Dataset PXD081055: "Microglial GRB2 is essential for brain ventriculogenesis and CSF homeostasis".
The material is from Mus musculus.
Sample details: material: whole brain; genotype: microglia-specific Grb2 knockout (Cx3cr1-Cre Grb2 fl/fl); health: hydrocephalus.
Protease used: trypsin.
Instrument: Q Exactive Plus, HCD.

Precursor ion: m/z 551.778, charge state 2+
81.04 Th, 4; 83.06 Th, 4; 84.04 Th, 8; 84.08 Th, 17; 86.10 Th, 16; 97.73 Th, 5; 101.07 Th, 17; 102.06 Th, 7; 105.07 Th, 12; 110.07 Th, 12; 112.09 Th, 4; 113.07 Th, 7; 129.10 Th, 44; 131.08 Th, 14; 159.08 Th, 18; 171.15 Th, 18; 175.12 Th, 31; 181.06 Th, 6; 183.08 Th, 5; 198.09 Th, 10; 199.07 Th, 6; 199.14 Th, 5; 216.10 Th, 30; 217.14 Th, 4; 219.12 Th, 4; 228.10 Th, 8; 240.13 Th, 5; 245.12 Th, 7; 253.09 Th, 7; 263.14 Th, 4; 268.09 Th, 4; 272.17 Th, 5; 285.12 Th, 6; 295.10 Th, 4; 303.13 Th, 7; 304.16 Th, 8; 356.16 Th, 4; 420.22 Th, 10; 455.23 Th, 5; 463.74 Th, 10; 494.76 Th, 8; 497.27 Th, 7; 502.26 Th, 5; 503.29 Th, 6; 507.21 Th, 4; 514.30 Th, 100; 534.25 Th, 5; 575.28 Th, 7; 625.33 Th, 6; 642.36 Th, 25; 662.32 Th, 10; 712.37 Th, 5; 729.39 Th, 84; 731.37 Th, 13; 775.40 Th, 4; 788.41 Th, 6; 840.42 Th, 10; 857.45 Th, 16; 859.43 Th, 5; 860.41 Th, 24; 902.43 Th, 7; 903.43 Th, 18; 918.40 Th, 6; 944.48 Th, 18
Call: ASSQSQPLER
P(correct): 99%
Close rivals: none close
PTMs: none
Molecular formula: C44H75N15O18
Calculated mass: 1101.5415 Da
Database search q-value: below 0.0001
Source protein: Oxysterol-binding protein-related protein 2 (Osbpl2, Q8BX94)
Protein positions: 120-129
Organism: Mus musculus
Measured neutral mass: 1101.541 Da
Order taken from the database: A1-S2, P7-L8
Explained peaks: immonium E-H2O at 84.04 | immonium L/I at 86.10 | immonium Q at 101.07 | immonium E at 102.06 | immonium R-NH3 at 112.09 | a_2 at 131.08 | b_2 at 159.08 | y_1 at 175.12 | int. SQ-H2O at 198.09 | int. SQ at 216.10 | b_3-H2O at 228.10 | int. SSQ-H2O at 285.12 | int. SSQ at 303.13 | y_2 at 304.16 | b_4-H2O at 356.16 | y_7-H2O^2 at 420.22 | y_8-H2O^2 at 463.74 | y_4-NH3 at 497.27 | y_4 at 514.30 | y_5-NH3 at 625.33 | y_5 at 642.36 | y_6-NH3 at 712.37 | y_6 at 729.39 | y_7-NH3 at 840.42 | y_7 at 857.45 | y_8 at 944.48